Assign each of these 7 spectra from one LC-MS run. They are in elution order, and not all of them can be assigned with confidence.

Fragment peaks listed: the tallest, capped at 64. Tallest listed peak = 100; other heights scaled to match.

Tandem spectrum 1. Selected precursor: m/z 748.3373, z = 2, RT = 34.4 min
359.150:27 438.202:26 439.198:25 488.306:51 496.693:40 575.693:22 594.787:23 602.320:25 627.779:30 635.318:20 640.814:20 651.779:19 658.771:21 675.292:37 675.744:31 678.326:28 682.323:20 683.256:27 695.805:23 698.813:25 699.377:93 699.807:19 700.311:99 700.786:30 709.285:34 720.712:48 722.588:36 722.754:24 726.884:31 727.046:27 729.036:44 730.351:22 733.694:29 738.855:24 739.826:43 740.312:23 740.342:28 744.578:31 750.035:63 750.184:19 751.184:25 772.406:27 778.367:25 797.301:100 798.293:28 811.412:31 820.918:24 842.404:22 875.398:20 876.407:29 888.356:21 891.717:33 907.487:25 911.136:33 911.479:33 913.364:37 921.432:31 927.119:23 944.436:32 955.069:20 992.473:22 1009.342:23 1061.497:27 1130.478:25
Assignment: PPQDDEDPDSPKR - 0.30
Measured neutral mass: 1494.660 Da
Peak assignments:
- b4, 438.20
- y5, 602.32
- y6, 699.38
- y12^2, 699.81
- parent-NH3^2, 739.83
- b7, 797.30

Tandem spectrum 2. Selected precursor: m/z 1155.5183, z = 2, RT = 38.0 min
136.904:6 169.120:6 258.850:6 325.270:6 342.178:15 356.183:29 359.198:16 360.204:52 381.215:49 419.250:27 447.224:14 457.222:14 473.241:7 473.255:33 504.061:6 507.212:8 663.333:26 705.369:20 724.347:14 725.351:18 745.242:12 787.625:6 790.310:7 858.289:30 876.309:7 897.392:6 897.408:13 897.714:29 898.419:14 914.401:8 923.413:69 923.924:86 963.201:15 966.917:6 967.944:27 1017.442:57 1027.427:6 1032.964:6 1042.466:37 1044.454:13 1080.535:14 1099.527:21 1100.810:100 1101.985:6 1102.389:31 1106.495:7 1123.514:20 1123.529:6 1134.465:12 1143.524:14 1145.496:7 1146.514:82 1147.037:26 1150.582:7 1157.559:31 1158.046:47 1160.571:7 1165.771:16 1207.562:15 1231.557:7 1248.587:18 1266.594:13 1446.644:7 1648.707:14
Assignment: LYTSPTW[Oxidation]SQSVM[Oxidation]SSSYNPSR - 0.35
Measured neutral mass: 2309.022 Da
Peak assignments:
- y3-NH3, 342.18
- y3, 359.20
- b4-H2O, 447.22
- y4, 473.24
- b6, 663.33
- y8, 897.41
- y8 M+1, 898.42
- y16-H2O^2, 914.40
- y16^2, 923.41
- y17^2, 966.92
- y18^2, 1017.44
- y9-NH3, 1027.43
- y9, 1044.45
- parent-CH4SO^2, 1123.51
- y10, 1143.52
- parent-H2O^2, 1146.51
- b11-H2O, 1248.59
- b11, 1266.59

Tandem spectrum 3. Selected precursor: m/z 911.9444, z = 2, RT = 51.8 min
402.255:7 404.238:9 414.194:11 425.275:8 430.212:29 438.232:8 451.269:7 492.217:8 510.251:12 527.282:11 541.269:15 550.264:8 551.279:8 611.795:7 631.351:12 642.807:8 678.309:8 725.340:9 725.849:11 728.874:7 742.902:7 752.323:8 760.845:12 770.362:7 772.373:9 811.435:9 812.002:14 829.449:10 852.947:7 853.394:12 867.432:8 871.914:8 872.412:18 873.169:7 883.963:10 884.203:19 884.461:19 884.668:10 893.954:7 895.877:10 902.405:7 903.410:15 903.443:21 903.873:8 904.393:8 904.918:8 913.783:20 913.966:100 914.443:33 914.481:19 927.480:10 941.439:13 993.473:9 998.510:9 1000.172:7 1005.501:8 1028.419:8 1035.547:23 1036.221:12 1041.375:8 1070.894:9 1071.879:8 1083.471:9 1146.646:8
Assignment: AVDQLNELSSEAN[Deamidated]LYR - 0.60
Measured neutral mass: 1821.874 Da
Peak assignments:
- b4, 414.19
- y3, 451.27
- b5-NH3, 510.25
- b5, 527.28
- y13-NH3^2, 760.85
- b7, 770.36
- y7, 853.39
- y15-H2O^2, 867.43
- parent-NH3^2, 903.44

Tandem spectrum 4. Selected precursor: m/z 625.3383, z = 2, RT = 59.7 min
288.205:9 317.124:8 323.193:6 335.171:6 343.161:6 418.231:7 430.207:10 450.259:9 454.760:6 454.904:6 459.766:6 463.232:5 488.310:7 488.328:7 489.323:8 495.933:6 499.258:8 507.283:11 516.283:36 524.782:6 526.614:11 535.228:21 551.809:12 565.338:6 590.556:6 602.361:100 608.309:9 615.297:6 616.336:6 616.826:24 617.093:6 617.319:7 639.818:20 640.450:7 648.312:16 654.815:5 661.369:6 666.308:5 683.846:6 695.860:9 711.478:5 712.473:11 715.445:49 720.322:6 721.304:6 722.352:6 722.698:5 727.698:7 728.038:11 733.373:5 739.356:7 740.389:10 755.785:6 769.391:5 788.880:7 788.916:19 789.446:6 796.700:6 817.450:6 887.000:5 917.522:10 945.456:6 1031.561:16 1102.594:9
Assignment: FANW[Oxidation]INSIIR - 0.90
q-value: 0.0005
Species: Bos taurus
Measured neutral mass: 1248.662 Da
Peak assignments:
- y2, 288.21
- int NW[Oxidation], 317.12
- int NW[Oxidation]I, 430.21
- y7-H2O^2, 450.26
- y8-H2O^2, 507.28
- y8^2, 516.28
- b4, 535.23
- y9^2, 551.81
- y5, 602.36
- parent-H2O^2, 616.34
- parent-NH3^2, 616.83
- b5, 648.31
- y6, 715.45
- y7, 917.52
- b8-NH3, 945.46
- y8, 1031.56
- y9, 1102.59

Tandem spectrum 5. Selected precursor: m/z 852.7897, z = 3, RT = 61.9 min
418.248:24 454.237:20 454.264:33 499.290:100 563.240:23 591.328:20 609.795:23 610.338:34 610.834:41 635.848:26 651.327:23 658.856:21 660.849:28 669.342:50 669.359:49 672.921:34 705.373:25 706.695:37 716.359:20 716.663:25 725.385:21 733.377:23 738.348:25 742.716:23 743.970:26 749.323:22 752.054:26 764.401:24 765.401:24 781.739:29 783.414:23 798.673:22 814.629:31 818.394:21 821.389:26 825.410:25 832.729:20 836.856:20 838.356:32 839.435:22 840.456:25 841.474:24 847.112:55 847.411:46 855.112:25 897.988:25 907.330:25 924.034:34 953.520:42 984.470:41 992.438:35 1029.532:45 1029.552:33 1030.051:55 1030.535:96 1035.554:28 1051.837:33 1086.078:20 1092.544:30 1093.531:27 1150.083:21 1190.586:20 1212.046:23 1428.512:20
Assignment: LSGQLPS[Formyl]PSKPVPFTEVLYNAQR - 0.20 or LSGQLPSPS[Formyl]KPVPFTEVLYNAQR - 0.20
The fragments leave the site open.
Measured neutral mass: 2555.347 Da
Peak assignments for the first candidate:
- b5, 499.29
- b12^2, 610.34
- y5, 651.33
- b13^2, 658.86
- y11^2, 669.34
- y6, 764.40
- y6 M+1, 765.40
- parent-NH3^3, 847.11
- b18^2, 953.52
- y18^2, 1029.53
- y19^2, 1086.08

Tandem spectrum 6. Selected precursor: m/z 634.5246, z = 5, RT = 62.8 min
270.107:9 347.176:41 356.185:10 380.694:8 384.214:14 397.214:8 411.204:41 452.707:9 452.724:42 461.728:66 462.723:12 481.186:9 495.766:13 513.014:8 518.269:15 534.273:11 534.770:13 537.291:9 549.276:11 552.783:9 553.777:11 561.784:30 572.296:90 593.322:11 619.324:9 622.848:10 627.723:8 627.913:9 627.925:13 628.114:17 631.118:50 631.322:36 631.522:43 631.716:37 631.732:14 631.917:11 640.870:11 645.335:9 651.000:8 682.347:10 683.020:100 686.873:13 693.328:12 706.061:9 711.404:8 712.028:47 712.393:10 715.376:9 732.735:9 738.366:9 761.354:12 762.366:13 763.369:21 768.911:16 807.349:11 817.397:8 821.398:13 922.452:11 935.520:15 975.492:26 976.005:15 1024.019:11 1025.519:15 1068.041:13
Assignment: GHRDVQQTLSPGDELYKIIQQW[Trp->Kynurenin]PHYR - 0.40
Measured neutral mass: 3167.587 Da
Peak assignments:
- int PGD, 270.11
- b6^2, 347.18
- b7^2, 411.20
- b8-H2O^2, 452.72
- b8^2, 461.73
- b9^2, 518.27
- b10-H2O^2, 552.78
- b10^2, 561.78
- y4, 572.30
- y13^3, 593.32
- parent-NH3^5, 631.12
- parent-NH3^5 M+1, 631.32
- parent-NH3^5 M+2, 631.52
- y16^3, 683.02
- y10^2, 686.87
- y17^3, 712.03
- y5, 762.37
- b15^2, 817.40
- b7, 821.40
- b8, 922.45
- y15^2, 975.49
- y16^2, 1024.02

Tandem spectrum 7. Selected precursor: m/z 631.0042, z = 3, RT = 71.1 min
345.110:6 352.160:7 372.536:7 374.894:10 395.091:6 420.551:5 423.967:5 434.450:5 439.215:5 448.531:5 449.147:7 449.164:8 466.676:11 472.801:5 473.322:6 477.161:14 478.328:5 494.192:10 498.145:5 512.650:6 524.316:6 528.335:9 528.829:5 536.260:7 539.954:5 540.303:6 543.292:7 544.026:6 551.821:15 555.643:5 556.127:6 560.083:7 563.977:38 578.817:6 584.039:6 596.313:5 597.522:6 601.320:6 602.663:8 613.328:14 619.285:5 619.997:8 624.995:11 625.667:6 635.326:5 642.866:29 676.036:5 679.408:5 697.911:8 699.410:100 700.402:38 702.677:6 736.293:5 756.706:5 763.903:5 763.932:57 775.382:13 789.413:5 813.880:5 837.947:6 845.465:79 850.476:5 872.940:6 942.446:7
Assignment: SNYELNDILS[Formyl]QLGIRK - 0.35
Measured neutral mass: 1889.991 Da
Peak assignments:
- y4, 473.32
- b4-NH3, 477.16
- b4, 494.19
- y9^2, 528.34
- y14^3, 563.98
- parent-H2O^3, 625.00
- y11^2, 642.87
- y12^2, 699.41
- y13^2, 763.93
- y14^2, 845.47
- b15^2, 872.94

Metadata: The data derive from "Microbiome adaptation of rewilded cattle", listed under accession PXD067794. Taxonomy: Bos taurus. The study examines the gut microbiome of a herd of rewilded cattle foraging on forest plants, grasses and seaweeds, using metagenomics, metaproteomics and plant DNA sequencing. Faecal samples from one collection period were analysed by metaproteomics to see which forages are digested and how microbial functions look. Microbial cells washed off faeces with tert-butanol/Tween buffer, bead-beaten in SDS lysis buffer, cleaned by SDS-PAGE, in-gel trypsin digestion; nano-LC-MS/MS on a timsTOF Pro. Experimental condition: material: feces; setting: rewilded free-ranging herd, forest and coastal foraging; extract: microbial cell protein, in-gel tryptic digest. The peptides come from proteins digested with trypsin. What were the spectra measured on? timsTOF Pro.